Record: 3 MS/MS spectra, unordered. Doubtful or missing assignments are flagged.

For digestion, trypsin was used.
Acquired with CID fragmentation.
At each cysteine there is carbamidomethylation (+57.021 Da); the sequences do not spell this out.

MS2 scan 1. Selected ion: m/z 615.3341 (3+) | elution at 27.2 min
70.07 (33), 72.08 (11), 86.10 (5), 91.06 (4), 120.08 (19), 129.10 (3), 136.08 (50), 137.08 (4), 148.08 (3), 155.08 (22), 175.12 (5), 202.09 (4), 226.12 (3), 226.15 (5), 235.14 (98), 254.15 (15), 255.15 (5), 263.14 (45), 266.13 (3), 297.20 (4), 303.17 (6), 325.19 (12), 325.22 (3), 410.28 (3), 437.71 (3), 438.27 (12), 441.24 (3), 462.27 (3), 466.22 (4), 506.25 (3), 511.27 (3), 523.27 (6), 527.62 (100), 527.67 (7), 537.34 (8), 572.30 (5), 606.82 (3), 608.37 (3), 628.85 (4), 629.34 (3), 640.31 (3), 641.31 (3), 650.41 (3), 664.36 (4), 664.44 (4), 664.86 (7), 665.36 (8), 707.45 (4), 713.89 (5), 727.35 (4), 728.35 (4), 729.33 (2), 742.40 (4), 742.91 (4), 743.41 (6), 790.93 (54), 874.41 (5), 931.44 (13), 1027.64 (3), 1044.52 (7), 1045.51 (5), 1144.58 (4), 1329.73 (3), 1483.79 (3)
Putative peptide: YVPGVALVLGFSEAHQR selected as M+1 [0.90]
Mods: none | Calculated mass: 1841.9788 Da | Cleavages seen: 14 of 16
Explained peaks:
- y15(3+), 527.62
- a2, 235.14
- y15(2+), 790.93
- immonium Y, 136.08
- b2, 263.14
- immonium P, 70.07
- internal PG, 155.08
- immonium F, 120.08
- internal VPG, 254.15
- y8, 931.44
- internal PGVA, 325.19
- internal PGVAL, 438.27
- immonium V, 72.08
- internal PGVALV, 537.34
- y12(2+) M+2, 665.36
- y9, 1044.52
- y12(2+) M+1, 664.86
- y2, 303.17
- y1, 175.12
- immonium L/I, 86.10
- y13(2+), 713.89
- y10(2+), 572.30
- y7, 874.41
- y12(2+), 664.36
- y6 M+1, 728.35
- y14(2+), 742.40
- y6, 727.35
- y8(2+), 466.22
- y11(2+), 628.85
- y4, 511.27
- y5, 640.31
- y7(2+), 437.71
- y14, 1483.79

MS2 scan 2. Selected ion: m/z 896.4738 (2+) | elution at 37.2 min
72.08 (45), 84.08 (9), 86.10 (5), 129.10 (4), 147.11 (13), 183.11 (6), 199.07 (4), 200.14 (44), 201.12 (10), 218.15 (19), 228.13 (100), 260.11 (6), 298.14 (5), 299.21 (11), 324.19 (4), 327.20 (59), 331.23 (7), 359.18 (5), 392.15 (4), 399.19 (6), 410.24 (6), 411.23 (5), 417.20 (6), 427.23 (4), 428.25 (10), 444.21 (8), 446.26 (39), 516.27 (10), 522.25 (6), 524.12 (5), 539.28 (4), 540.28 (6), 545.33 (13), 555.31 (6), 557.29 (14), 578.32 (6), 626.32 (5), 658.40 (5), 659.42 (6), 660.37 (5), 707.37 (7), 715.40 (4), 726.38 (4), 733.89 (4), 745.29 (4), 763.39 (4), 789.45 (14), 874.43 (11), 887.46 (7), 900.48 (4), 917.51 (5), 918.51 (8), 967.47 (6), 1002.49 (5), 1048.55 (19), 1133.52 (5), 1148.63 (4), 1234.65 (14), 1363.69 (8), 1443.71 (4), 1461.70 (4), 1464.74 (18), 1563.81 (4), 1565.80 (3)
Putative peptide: unidentified

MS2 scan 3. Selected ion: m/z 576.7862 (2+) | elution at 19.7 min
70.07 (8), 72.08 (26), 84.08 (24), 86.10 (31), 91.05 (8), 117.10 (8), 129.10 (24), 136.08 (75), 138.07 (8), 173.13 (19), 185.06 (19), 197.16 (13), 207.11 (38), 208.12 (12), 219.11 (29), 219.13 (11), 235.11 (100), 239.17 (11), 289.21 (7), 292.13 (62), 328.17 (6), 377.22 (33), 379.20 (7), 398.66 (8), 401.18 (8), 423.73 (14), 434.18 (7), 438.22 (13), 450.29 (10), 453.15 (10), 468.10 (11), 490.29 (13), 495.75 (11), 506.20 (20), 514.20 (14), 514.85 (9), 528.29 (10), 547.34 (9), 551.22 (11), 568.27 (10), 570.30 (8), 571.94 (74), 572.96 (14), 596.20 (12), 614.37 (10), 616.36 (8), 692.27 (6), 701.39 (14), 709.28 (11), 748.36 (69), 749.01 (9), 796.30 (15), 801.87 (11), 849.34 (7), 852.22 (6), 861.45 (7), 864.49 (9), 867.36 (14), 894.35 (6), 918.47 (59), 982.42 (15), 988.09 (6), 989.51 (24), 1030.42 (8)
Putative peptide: YAGIEEAMLR [0.99]
Mods: none | Calculated mass: 1151.5645 Da | Cleavages seen: 5 of 9 | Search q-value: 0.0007
Explained peaks:
- b2, 235.11
- immonium Y, 136.08
- y6, 748.36
- b3, 292.13
- y8, 918.47
- a2, 207.11
- immonium L/I, 86.10
- y9, 989.51
- y4, 490.29
- precursor-NH3(2+), 568.27
- y7, 861.45